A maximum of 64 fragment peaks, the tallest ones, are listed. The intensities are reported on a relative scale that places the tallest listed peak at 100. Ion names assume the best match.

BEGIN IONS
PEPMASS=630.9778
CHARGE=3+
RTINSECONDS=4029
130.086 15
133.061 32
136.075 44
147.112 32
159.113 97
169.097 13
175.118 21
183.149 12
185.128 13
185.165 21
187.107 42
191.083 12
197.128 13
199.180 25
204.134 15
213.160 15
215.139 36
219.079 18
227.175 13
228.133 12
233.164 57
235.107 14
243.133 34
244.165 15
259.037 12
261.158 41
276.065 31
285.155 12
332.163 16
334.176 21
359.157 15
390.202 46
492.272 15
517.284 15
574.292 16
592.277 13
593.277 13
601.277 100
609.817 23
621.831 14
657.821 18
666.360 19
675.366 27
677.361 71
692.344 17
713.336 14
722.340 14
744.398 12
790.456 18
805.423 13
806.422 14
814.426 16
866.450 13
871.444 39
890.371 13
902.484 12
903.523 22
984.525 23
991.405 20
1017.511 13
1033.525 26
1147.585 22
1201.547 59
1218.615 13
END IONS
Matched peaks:
147.112 → y1 +K
204.134 → y2 +G
677.361 → y7
814.426 → y8 +H
871.444 → y9 +G
984.525 → y10 +I
1147.585 → y11 +Y
574.292 → y11^2
1218.615 → y12 +A
609.817 → y12^2
666.360 → y13^2 +I
744.398 → y15^2 +GV
276.065 → b2 +DC[Carbamidomethyl]
130.086 → y1-17
187.107 → y2-17
890.371 → b8-17
285.155 → internal QGV
334.176 → internal YIG
136.075 → imm(Y)
What it could be:
1. DC[Carbamidomethyl]QGVIAYIGHPSFAAGK	99%
PTMs: carbamidomethylation on C2
Elemental formula: C84H127N23O25S
Theoretical neutral mass: 1889.9094 Da
Intensity explained: 31%
Bonds covered: 11 of 17
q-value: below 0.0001
Measured neutral mass: 1889.912 Da

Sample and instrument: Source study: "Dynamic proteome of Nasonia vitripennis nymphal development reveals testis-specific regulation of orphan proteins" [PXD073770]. Organism: Nasonia vitripennis. Protein digestion was performed with trypsin. The instrument used was Q Exactive HF.